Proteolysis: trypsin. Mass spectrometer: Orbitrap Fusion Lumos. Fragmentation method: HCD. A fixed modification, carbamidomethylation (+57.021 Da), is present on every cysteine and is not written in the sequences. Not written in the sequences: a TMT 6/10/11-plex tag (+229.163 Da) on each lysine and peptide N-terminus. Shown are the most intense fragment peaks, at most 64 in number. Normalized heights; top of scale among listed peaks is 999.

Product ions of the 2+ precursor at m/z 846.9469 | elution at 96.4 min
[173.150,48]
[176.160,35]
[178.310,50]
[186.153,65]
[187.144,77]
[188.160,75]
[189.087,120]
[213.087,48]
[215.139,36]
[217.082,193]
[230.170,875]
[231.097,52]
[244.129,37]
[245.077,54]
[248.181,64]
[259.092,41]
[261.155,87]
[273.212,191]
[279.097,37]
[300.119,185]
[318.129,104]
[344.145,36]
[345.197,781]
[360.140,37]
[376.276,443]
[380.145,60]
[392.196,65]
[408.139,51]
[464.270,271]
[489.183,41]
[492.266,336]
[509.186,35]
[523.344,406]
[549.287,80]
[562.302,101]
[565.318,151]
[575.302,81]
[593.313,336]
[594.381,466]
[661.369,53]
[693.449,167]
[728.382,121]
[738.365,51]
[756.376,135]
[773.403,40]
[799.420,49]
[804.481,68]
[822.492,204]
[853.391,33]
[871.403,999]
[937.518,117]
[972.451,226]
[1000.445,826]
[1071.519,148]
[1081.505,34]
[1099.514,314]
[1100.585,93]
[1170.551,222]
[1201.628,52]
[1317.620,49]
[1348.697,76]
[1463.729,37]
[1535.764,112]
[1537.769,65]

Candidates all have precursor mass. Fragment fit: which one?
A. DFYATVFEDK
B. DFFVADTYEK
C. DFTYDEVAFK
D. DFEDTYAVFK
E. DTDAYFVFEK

Candidate C, DFTYDEVAFK. Matches among the b and y ions: 6 for A, 6 for B, 18 for C, 10 for D and 4 for E.

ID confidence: very strong, 99%
Interpreted peaks:
b5	871.403
intact tag	230.170
b6	1000.445
b1	345.197
y3	594.381
y1	376.276
y2	523.344
b3	593.313
b2	492.266
b7	1099.514
a2	464.270
a6	972.451
b8	1170.551
y5	822.492
internal-DE-CO	217.082
y4	693.449
a3	565.318
a7	1071.519
b4	756.376
a4	728.382
y6	937.518
y7	1100.585
b3-H2O	575.302
y9	1348.697
y5-H2O	804.481
internal-TYD	380.145
internal-DE	245.077
y8	1201.628
b4-H2O	738.365
internal-YDE	408.139
b9	1317.620
internal-YD	279.097
internal-DEV	344.145
internal-TYDE	509.186
b7-H2O	1081.505
b5-H2O	853.391